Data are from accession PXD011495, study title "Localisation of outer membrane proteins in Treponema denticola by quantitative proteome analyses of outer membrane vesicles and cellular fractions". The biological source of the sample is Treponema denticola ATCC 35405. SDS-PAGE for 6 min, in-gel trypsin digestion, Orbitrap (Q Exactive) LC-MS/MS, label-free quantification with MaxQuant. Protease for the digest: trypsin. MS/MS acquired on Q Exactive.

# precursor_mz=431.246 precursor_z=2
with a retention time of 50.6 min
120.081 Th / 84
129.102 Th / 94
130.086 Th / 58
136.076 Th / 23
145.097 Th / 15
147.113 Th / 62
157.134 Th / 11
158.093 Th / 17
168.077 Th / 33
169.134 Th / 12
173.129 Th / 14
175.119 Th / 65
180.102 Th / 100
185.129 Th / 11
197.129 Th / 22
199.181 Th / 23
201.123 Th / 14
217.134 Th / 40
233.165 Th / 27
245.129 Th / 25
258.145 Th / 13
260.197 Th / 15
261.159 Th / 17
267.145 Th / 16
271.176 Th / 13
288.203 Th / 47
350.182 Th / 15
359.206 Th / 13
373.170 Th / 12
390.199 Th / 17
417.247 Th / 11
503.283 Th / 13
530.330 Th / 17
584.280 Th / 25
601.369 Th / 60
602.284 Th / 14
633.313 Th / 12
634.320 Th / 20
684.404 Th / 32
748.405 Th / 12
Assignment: LM(ox)ALELR (99%)
Calculated mass: 860.4790 Da; Bond coverage: 6 of 6; Source protein: Flagellar protein FlbB (TDE_1334, Q73N22); Taxon: Treponema denticola; Precursor neutral mass: 860.477 Da
Peak identities:
120.081 Th / 84 "n/a"
129.102 Th / 94 "n/a"
130.086 Th / 58 "n/a"
136.076 Th / 23 "n/a"
145.097 Th / 15 "n/a"
147.113 Th / 62 "n/a"
157.134 Th / 11 "n/a"
158.093 Th / 17 "y1-NH3"
168.077 Th / 33 "n/a"
169.134 Th / 12 "n/a"
173.129 Th / 14 "n/a"
175.119 Th / 65 "y1"
180.102 Th / 100 "n/a"
185.129 Th / 11 "n/a"
197.129 Th / 22 "b2-CH4SO"
199.181 Th / 23 "n/a"
201.123 Th / 14 "n/a"
217.134 Th / 40 "n/a"
233.165 Th / 27 "n/a"
245.129 Th / 25 "n/a"
258.145 Th / 13 "n/a"
260.197 Th / 15 "n/a"
261.159 Th / 17 "n/a"
267.145 Th / 16 "n/a"
271.176 Th / 13 "y2-NH3"
288.203 Th / 47 "y2"
350.182 Th / 15 "n/a"
359.206 Th / 13 "n/a"
373.170 Th / 12 "n/a"
390.199 Th / 17 "n/a"
417.247 Th / 11 "y3"
503.283 Th / 13 "n/a"
530.330 Th / 17 "y4"
584.280 Th / 25 "n/a"
601.369 Th / 60 "y5"
602.284 Th / 14 "n/a"
633.313 Th / 12 "n/a"
634.320 Th / 20 "n/a"
684.404 Th / 32 "y6-CH4SO"
748.405 Th / 12 "y6"